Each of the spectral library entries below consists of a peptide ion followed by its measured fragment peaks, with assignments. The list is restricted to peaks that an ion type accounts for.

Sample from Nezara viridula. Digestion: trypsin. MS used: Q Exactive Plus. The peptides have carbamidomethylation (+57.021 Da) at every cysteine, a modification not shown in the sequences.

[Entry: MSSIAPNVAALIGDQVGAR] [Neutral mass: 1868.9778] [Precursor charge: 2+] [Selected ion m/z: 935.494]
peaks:
175.119=0.03 y1
201.123=0.03 internal SI
212.103=0.09 internal PN
219.079=0.04 b2
288.100=0.14 b3-18
303.177=0.05 y3
306.110=0.06 b3
311.172=0.08 internal PNV
359.192=0.17 internal SSIA
382.207=0.07 internal APNV
391.201=0.06 a4
401.183=0.08 b4-18
419.196=0.05 b4
453.245=0.05 internal PNVAA
462.237=0.05 a5
472.221=0.08 b5-18
490.233=0.06 b5
530.304=0.11 y5
566.329=0.05 internal PNVAAL
645.334=0.04 y6
690.881=0.12 y14^2
702.352=0.30 y7
815.435=0.21 y8
928.520=0.17 y9
999.556=0.24 y10
1070.594=0.31 y11
1169.663=0.07 y12
1283.713=0.05 y13
1363.732=0.03 y14-17
1380.758=1.00 y14
1451.791=0.22 y15
//
Probability correct: 0.99

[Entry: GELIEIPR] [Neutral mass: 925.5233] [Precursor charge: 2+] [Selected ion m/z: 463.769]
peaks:
70.066=0.04 imm(P)
84.045=0.02 imm(E-18)
86.097=0.97 imm(L/I)
102.055=0.04 imm(E)
159.076=0.30 a2
175.119=0.08 y1
187.071=0.53 b2
199.180=0.31 internal LI-28
215.139=0.03 internal EL-28
227.175=0.10 internal LI
243.134=0.05 internal EL
255.145=0.13 y2-17
272.172=0.18 y2
282.144=0.02 b3-18
300.155=0.37 b3
314.194=0.03 y5^2
356.217=0.03 internal ELI
370.736=0.01 y6^2
385.254=0.29 y3
413.239=0.02 b4
454.764=0.03 precursor-18^2
496.287=0.08 y4-18
514.298=1.00 y4
627.381=0.62 y5
740.465=0.27 y6
//
Probability correct: 0.99